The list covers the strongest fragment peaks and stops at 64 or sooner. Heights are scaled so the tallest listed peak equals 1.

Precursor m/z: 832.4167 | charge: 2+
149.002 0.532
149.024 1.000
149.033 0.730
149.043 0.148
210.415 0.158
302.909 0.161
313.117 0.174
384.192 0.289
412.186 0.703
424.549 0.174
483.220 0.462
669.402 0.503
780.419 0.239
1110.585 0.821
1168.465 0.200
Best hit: [-17.0265]-QSNVAAPGDATPPAEKK (confidence 0.90)
PTMs: cyclisation to pyroglutamate on the N-terminus
Chemical formula: C71H114N20O26
Monoisotopic mass: 1662.8213 Da
Mass error: -1.5 ppm
Matched intensity: 47%
Backbone bonds with an ion: 5 of 16
Organism: Homo sapiens
Precursor neutral mass: 1662.819 Da
Residues the ladder does not order: Q1-N3, P7-T11, P12-K17
Annotated peaks: y6 669.402, y11 1110.585, b3 313.117, b4 412.186, b5 483.220, a4 384.192

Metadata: The specimen is from Homo sapiens. Recorded for this sample: material: immortalized podocytes, streptavidin pulldown; treatment: BioID bait Rac1; genotype: wild type. The protease used was trypsin. Note that the instrument was Orbitrap Fusion.